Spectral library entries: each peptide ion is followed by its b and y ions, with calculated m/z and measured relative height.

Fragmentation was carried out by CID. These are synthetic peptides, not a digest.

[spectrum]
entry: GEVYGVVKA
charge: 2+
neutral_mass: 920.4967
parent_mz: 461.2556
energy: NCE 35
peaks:
187.071 (26%) "b2"
218.150 (17%) "y2"
286.140 (29%) "b3"
317.218 (12%) "y3"
318.689 (2%) "y6^2"
368.224 (14%) "y7^2"
416.732 (100%) "b8^2"
432.745 (25%) "y8^2"
449.203 (23%) "b4"
473.308 (31%) "y5"
506.225 (4%) "b5"
605.293 (44%) "b6"
636.372 (55%) "y6"
704.361 (60%) "b7"
735.440 (41%) "y7"
832.456 (12%) "b8"

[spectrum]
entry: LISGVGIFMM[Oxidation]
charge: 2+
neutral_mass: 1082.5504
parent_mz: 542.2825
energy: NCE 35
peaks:
166.053 (18%) "y1"
227.175 (3%) "b2"
297.094 (14%) "y2"
314.207 (9%) "b3"
444.162 (100%) "y3"
470.297 (36%) "b5"
527.319 (33%) "b6"
557.246 (4%) "y4"
614.268 (50%) "y5"
640.403 (88%) "b7"
713.336 (7%) "y6"
770.358 (21%) "y7"
787.471 (14%) "b8"
857.390 (8%) "y8"
918.512 (18%) "b9"

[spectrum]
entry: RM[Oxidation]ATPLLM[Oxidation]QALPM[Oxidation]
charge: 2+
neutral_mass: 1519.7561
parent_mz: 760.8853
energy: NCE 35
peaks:
263.106 (33%) "y2"
376.190 (3%) "y3"
476.229 (7%) "b4"
573.281 (12%) "b5"
575.286 (1%) "y5"
629.836 (18%) "b11^2"
678.362 (4%) "b12^2"
686.365 (3%) "b6"
722.321 (9%) "y6"
799.449 (6%) "b7"
835.405 (2%) "y7"
946.485 (4%) "b8"
1045.542 (10%) "y9"
1074.543 (3%) "b9"
1145.581 (8%) "b10"
1146.590 (4%) "y10"
1258.665 (100%) "b11"

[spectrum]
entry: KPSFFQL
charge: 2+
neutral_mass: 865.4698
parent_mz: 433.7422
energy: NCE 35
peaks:
132.102 (15%) "y1"
226.155 (9%) "b2"
260.160 (8%) "y2"
304.166 (3%) "b5^2"
313.187 (4%) "b3"
368.195 (69%) "b6^2"
407.229 (12%) "y3"
460.255 (15%) "b4"
554.297 (1%) "y4"
607.324 (36%) "b5"
641.329 (4%) "y5"
735.382 (100%) "b6"

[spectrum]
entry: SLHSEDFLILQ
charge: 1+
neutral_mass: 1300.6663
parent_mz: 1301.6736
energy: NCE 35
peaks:
669.284 (6%) "b6"
816.352 (15%) "b7"
929.436 (49%) "b8"
1042.520 (100%) "b9"
1101.557 (7%) "y9"
1155.604 (90%) "b10"

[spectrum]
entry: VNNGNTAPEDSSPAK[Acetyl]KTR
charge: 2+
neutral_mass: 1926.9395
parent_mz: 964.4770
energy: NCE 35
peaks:
404.262 (3%) "y3"
574.367 (5%) "y4"
600.274 (2%) "b6"
629.325 (3%) "y11^2"
664.844 (2%) "y12^2"
671.311 (4%) "b7"
742.457 (10%) "y6"
772.389 (1%) "y14^2"
800.900 (6%) "y15^2"
829.489 (4%) "y7"
857.921 (8%) "y16^2"
897.406 (2%) "b9"
914.943 (4%) "y17^2"
916.521 (42%) "y8"
1012.433 (8%) "b10"
1031.548 (8%) "y9"
1160.591 (1%) "y10"
1257.643 (100%) "y11"
1328.680 (16%) "y12"
1429.728 (6%) "y13"
1753.835 (1%) "b17"

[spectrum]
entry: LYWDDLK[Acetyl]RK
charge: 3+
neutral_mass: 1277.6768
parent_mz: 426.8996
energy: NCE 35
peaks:
277.155 (9%) "b2"
293.705 (4%) "y4^2"
351.219 (3%) "y5^2"
408.732 (3%) "y6^2"
501.772 (100%) "y7^2"
583.304 (27%) "y8^2"